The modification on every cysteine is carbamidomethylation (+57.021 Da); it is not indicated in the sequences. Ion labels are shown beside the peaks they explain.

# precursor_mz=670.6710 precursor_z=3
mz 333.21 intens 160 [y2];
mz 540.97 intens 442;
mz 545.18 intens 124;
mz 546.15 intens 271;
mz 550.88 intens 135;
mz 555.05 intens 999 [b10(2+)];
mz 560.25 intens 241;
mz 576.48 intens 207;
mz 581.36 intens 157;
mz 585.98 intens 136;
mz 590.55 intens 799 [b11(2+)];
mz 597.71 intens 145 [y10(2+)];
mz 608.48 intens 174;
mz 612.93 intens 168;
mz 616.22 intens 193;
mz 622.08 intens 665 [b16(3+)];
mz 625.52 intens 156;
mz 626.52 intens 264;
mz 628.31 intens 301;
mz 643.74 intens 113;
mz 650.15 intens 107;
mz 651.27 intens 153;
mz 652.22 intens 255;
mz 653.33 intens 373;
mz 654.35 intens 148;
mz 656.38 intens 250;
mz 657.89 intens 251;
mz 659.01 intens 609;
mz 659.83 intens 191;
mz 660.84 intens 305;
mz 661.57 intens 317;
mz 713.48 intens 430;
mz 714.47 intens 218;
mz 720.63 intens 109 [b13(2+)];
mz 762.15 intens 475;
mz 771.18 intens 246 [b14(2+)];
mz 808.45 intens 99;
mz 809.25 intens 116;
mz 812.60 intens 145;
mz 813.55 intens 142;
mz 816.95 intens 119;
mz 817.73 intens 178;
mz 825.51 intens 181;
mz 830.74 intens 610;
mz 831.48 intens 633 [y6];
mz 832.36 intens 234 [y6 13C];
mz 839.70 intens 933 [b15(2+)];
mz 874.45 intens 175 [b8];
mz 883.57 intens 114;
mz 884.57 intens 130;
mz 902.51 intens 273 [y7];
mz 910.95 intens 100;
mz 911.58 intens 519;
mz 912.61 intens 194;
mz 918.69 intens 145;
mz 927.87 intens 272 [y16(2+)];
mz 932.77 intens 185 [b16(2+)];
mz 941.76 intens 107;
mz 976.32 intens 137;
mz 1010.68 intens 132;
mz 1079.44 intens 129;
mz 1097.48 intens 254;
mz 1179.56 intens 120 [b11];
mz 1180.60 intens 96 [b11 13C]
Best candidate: RPVEFSTGPHAPYTHWK
Match confidence: high, 99%
Modifications: none
Chemical formula: C94H132N26O24
Calculated monoisotopic mass: 2008.9908 Da
Error: +0.2 ppm
Explained intensity: 36%
Backbone bonds with an ion: 9 of 16
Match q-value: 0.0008
Precursor neutral mass: 2008.991 Da
Order not shown by the fragments: P2-T7, P9-H10, P12-Y13

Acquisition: The sample originates from Saccharomyces cerevisiae. The sample: material: mother cells; treatment: alpha-factor synchronization; time: one cell cycle after G1 release; fraction: fraction 22. Proteins were cut into peptides with trypsin. Measured on LTQ Orbitrap. Fragment tolerance: 0.5 m/z.